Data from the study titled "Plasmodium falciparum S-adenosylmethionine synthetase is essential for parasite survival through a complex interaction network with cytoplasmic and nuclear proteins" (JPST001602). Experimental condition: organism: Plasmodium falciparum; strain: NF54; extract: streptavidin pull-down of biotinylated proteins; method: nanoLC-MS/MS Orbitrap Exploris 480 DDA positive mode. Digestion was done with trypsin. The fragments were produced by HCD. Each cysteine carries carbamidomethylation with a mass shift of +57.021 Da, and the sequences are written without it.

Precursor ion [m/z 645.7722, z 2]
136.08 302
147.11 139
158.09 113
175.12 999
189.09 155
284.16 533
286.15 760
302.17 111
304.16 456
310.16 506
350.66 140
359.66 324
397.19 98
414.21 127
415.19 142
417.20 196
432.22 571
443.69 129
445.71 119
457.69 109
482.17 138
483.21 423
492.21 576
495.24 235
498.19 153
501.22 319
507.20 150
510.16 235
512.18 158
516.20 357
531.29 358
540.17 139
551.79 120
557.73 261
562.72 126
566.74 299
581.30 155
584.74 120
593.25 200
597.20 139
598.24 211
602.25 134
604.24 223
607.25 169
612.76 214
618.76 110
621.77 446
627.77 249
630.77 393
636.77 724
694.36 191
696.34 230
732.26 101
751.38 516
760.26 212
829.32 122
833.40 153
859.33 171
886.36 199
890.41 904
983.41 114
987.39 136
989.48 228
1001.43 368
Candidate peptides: {"SAMPEGYVQER with an aluminium ion in place of three protons (+23.958 Da) (unlocalised)": "fairly confident, 90%"}
Measured neutral mass: 1289.530 Da
Fragment assignments: imm(Y) 136.08, y1-NH3 158.09, y1 175.12, y2-H2O 286.15, y2 304.16, y3-H2O 414.21, y3-NH3 415.19, y3 432.22, y7-H2O++ 443.69, y8-H2O++ 492.21, y8++ 501.22, a5 512.18, y4 531.29, b5 540.17, y9-H2O++ 557.73, y9++ 566.74, y10-H2O++ 593.25, b6 597.20, y10++ 602.25, p-H2O++ 636.77, y5 694.36, a7 732.26, y6 751.38, b7 760.26, b8 859.33, y7-H2O 886.36, y8-H2O 983.41, b9 987.39, y8 1001.43